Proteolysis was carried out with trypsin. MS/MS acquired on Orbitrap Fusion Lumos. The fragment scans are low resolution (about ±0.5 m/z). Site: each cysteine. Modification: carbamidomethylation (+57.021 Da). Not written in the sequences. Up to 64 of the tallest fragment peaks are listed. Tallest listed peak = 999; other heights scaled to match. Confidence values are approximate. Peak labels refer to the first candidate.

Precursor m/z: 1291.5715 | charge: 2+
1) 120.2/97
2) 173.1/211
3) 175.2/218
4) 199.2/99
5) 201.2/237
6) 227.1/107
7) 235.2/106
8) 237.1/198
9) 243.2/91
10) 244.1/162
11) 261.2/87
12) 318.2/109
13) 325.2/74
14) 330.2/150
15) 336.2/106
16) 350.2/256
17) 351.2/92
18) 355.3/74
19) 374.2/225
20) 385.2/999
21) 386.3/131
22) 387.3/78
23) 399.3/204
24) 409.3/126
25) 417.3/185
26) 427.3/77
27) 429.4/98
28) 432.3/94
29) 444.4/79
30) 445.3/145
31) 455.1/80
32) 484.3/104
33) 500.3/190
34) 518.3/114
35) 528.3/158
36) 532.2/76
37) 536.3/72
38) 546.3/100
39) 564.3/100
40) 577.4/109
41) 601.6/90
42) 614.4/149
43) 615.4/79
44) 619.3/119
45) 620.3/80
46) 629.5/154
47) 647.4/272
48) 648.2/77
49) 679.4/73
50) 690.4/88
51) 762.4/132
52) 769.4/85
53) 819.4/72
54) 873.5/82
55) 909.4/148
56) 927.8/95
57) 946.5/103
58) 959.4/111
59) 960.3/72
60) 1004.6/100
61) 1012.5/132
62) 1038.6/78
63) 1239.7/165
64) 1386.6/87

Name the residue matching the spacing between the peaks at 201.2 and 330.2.
The two peaks differ by 129.0; this matches glutamate (E), residue mass 129.0.

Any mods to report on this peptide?
Yes. Present: oxidation on M9.

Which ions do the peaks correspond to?
120.2 imm. F | 173.1 a2 | 175.2 y1 | 201.2 b2 | 330.2 b3 | 385.2 y3 | 386.3 y3 isotope | 399.3 b4-H2O | 417.3 b4 | 500.3 y4 | 536.3 a5 | 546.3 b5-H2O | 564.3 b5 | 629.5 y5-H2O | 647.4 y5 or b6-H2O | 762.4 y6 or b7 | 873.5 b8-H2O | 909.4 y7 | 959.4 y16++ | 1239.7 y10 | 1386.6 y11

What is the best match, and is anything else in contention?
SLESFTPEM[Oxidation]ASFSNEFDFDPLR
How sure: 99%

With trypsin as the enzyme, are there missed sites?
None present.